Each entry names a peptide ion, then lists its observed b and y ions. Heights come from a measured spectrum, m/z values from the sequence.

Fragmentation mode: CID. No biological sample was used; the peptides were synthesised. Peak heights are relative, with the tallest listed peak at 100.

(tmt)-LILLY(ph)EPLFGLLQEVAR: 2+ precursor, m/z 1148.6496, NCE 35
(343.254 m/z, 20) <b1>;
(345.224 m/z, 5) <y3>;
(443.261 m/z, 1) <y8++>;
(456.338 m/z, 53) <b2>;
(474.267 m/z, 10) <y4>;
(569.422 m/z, 65) <b3>;
(602.326 m/z, 8) <y5>;
(682.506 m/z, 39) <b4>;
(686.385 m/z, 2) <y12++>;
(715.410 m/z, 15) <y6>;
(807.900 m/z, 3) <y13++>;
(828.494 m/z, 11) <y7>;
(864.442 m/z, 5) <y14++>;
(885.515 m/z, 44) <y8>;
(920.984 m/z, 6) <y15++>;
(925.536 m/z, 26) <b5>;
(977.526 m/z, 6) <y16++>;
(1032.584 m/z, 41) <y9>;
(1054.579 m/z, 84) <b6>;
(1151.631 m/z, 1) <b7>;
(1242.720 m/z, 100) <y11>;
(1264.716 m/z, 29) <b8>;
(1371.763 m/z, 36) <y12>;
(1411.784 m/z, 19) <b9>;
(1468.805 m/z, 6) <b10>;
(1581.890 m/z, 10) <b11>;
(1614.793 m/z, 46) <y13>;
(1694.974 m/z, 6) <b12>;
(1727.877 m/z, 47) <y14>;
(1823.032 m/z, 7) <b13>;
(1840.961 m/z, 52) <y15>;
(1952.075 m/z, 4) <b14>;
(1954.045 m/z, 17) <y16>

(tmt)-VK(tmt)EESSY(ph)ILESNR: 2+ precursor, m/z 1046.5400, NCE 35
(329.239 m/z, 9) <b1>;
(376.194 m/z, 67) <y3>;
(487.721 m/z, 13) <y7++>;
(505.237 m/z, 22) <y4>;
(559.827 m/z, 4) <b6++>;
(574.753 m/z, 2) <y9++>;
(618.321 m/z, 27) <y5>;
(681.341 m/z, 5) <b7++>;
(686.497 m/z, 62) <b2>;
(703.795 m/z, 3) <y11++>;
(731.405 m/z, 22) <y6>;
(737.883 m/z, 9) <b8++>;
(794.425 m/z, 8) <b9++>;
(815.539 m/z, 85) <b3>;
(858.947 m/z, 22) <b10++>;
(882.424 m/z, 56) <y12++>;
(902.463 m/z, 7) <b11++>;
(944.582 m/z, 100) <b4>;
(959.484 m/z, 58) <b12++>;
(974.434 m/z, 27) <y7>;
(1031.614 m/z, 21) <b5>;
(1061.466 m/z, 11) <y8>;
(1118.646 m/z, 11) <b6>;
(1148.498 m/z, 54) <y9>;
(1277.541 m/z, 15) <y10>;
(1361.675 m/z, 8) <b7>;
(1406.583 m/z, 8) <y11>;
(1474.760 m/z, 21) <b8>;
(1587.844 m/z, 15) <b9>;
(1716.886 m/z, 35) <b10>;
(1763.841 m/z, 11) <y12>;
(1803.918 m/z, 2) <b11>;
(1917.961 m/z, 13) <b12>

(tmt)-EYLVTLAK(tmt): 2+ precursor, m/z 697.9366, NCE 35
(331.226 m/z, 13) <y4++>;
(359.213 m/z, 36) <b1>;
(376.276 m/z, 32) <y1>;
(447.313 m/z, 49) <y2>;
(522.276 m/z, 56) <b2>;
(560.397 m/z, 31) <y3>;
(635.360 m/z, 84) <b3>;
(661.445 m/z, 100) <y4>;
(734.429 m/z, 71) <b4>;
(760.513 m/z, 67) <y5>;
(835.476 m/z, 36) <b5>;
(873.597 m/z, 39) <y6>;
(948.560 m/z, 22) <b6>;
(1019.597 m/z, 27) <b7>;
(1036.660 m/z, 47) <y7>

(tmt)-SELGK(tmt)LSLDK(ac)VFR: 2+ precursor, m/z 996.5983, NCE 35
(317.202 m/z, 3) <b1>;
(322.187 m/z, 2) <y2>;
(421.256 m/z, 2) <y3>;
(446.245 m/z, 15) <b2>;
(543.850 m/z, 3) <b6++>;
(559.329 m/z, 8) <b3>;
(587.366 m/z, 4) <b7++>;
(591.361 m/z, 100) <y4>;
(616.350 m/z, 5) <b4>;
(643.908 m/z, 10) <b8++>;
(688.927 m/z, 3) <y9++>;
(701.421 m/z, 38) <b9++>;
(706.388 m/z, 8) <y5>;
(717.438 m/z, 6) <y10++>;
(773.980 m/z, 19) <y11++>;
(786.474 m/z, 38) <b10++>;
(819.472 m/z, 6) <y6>;
(836.008 m/z, 30) <b11++>;
(838.501 m/z, 10) <y12++>;
(906.504 m/z, 20) <y7>;
(909.542 m/z, 23) <b12++>;
(973.608 m/z, 30) <b5>;
(1019.588 m/z, 16) <y8>;
(1086.692 m/z, 15) <b6>;
(1173.724 m/z, 8) <b7>;
(1286.808 m/z, 6) <b8>;
(1376.846 m/z, 4) <y9>;
(1401.835 m/z, 74) <b9>;
(1433.868 m/z, 12) <y10>;
(1546.952 m/z, 8) <y11>;
(1571.941 m/z, 3) <b10>;
(1671.009 m/z, 4) <b11>;
(1675.994 m/z, 2) <y12>;
(1818.078 m/z, 10) <b12>

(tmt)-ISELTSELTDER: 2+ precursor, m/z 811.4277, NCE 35
(304.162 m/z, 74) <y2>;
(343.254 m/z, 25) <b1>;
(419.188 m/z, 2) <y3>;
(430.286 m/z, 6) <b2>;
(475.725 m/z, 8) <y8++>;
(520.236 m/z, 3) <y4>;
(532.267 m/z, 2) <y9++>;
(559.329 m/z, 22) <b3>;
(633.320 m/z, 21) <y5>;
(672.413 m/z, 15) <b4>;
(762.363 m/z, 6) <y6>;
(773.461 m/z, 15) <b5>;
(849.395 m/z, 4) <y7>;
(860.493 m/z, 5) <b6>;
(950.443 m/z, 14) <y8>;
(989.535 m/z, 25) <b7>;
(1063.527 m/z, 13) <y9>;
(1102.619 m/z, 12) <b8>;
(1192.569 m/z, 3) <y10>;
(1203.667 m/z, 9) <b9>;
(1279.601 m/z, 31) <y11>;
(1318.694 m/z, 100) <b10>;
(1447.737 m/z, 13) <b11>

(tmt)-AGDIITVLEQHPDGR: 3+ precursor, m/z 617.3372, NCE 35
(232.140 m/z, 41) <y2>;
(291.143 m/z, 5) <y5++>;
(301.207 m/z, 2) <b1>;
(347.167 m/z, 12) <y3>;
(355.172 m/z, 2) <y6++>;
(444.220 m/z, 45) <y4>;
(473.256 m/z, 10) <b3>;
(476.236 m/z, 10) <y8++>;
(525.770 m/z, 6) <y9++>;
(576.294 m/z, 8) <y10++>;
(581.279 m/z, 29) <y5>;
(586.340 m/z, 22) <b4>;
(699.424 m/z, 15) <b5>;
(703.896 m/z, 38) <b11++>;
(709.338 m/z, 16) <y6>;
(746.891 m/z, 2) <y13++>;
(752.422 m/z, 2) <b12++>;
(775.402 m/z, 1) <y14++>;
(800.472 m/z, 15) <b6>;
(809.936 m/z, 100) <b13++>;
(838.380 m/z, 23) <y7>;
(899.540 m/z, 17) <b7>;
(951.464 m/z, 13) <y8>;
(1012.624 m/z, 7) <b8>;
(1050.533 m/z, 3) <y9>;
(1141.667 m/z, 4) <b9>;
(1151.580 m/z, 3) <y10>;
(1269.725 m/z, 6) <b10>

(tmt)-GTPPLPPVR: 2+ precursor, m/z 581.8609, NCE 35
(175.119 m/z, 7) <y1>;
(287.192 m/z, 16) <b1>;
(291.192 m/z, 2) <y5++>;
(371.240 m/z, 3) <y3>;
(388.239 m/z, 60) <b2>;
(468.293 m/z, 28) <y4>;
(485.292 m/z, 1) <b3>;
(678.430 m/z, 12) <y6>;
(695.429 m/z, 85) <b5>;
(775.482 m/z, 100) <y7>;
(792.482 m/z, 2) <b6>;
(876.530 m/z, 9) <y8>;
(988.603 m/z, 15) <b8>

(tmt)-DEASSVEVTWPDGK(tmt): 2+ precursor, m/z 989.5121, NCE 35
(345.197 m/z, 10) <b1>;
(376.276 m/z, 4) <y1>;
(433.297 m/z, 100) <y2>;
(474.240 m/z, 13) <b2>;
(545.277 m/z, 10) <b3>;
(548.324 m/z, 5) <y3>;
(632.309 m/z, 10) <b4>;
(645.377 m/z, 94) <y4>;
(719.341 m/z, 19) <b5>;
(817.417 m/z, 2) <y13++>;
(818.409 m/z, 25) <b6>;
(831.456 m/z, 40) <y5>;
(932.504 m/z, 52) <y6>;
(947.452 m/z, 59) <b7>;
(1031.572 m/z, 27) <y7>;
(1046.520 m/z, 58) <b8>;
(1147.568 m/z, 46) <b9>;
(1160.615 m/z, 29) <y8>;
(1259.683 m/z, 10) <y9>;
(1333.647 m/z, 26) <b10>;
(1346.715 m/z, 10) <y10>;
(1433.747 m/z, 10) <y11>;
(1504.785 m/z, 10) <y12>;
(1545.727 m/z, 68) <b12>;
(1602.749 m/z, 2) <b13>;
(1633.827 m/z, 6) <y13>

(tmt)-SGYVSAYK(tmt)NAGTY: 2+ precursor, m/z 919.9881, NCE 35
(317.202 m/z, 6) <b1>;
(374.224 m/z, 10) <b2>;
(441.748 m/z, 1) <y6++>;
(525.230 m/z, 1) <y5>;
(537.287 m/z, 45) <b3>;
(558.798 m/z, 4) <y8++>;
(602.314 m/z, 3) <y9++>;
(636.355 m/z, 33) <b4>;
(651.848 m/z, 3) <y10++>;
(657.877 m/z, 45) <b8++>;
(714.898 m/z, 98) <b9++>;
(723.387 m/z, 32) <b5>;
(733.380 m/z, 4) <y11++>;
(750.417 m/z, 74) <b10++>;
(761.891 m/z, 4) <y12++>;
(778.927 m/z, 79) <b11++>;
(794.425 m/z, 27) <b6>;
(829.451 m/z, 100) <b12++>;
(882.488 m/z, 32) <y6>;
(957.488 m/z, 19) <b7>;
(1045.552 m/z, 28) <y7>;
(1116.589 m/z, 20) <y8>;
(1203.621 m/z, 57) <y9>;
(1302.689 m/z, 20) <y10>;
(1314.746 m/z, 8) <b8>;
(1428.789 m/z, 3) <b9>;
(1465.752 m/z, 4) <y11>;
(1499.826 m/z, 1) <b10>;
(1522.774 m/z, 12) <y12>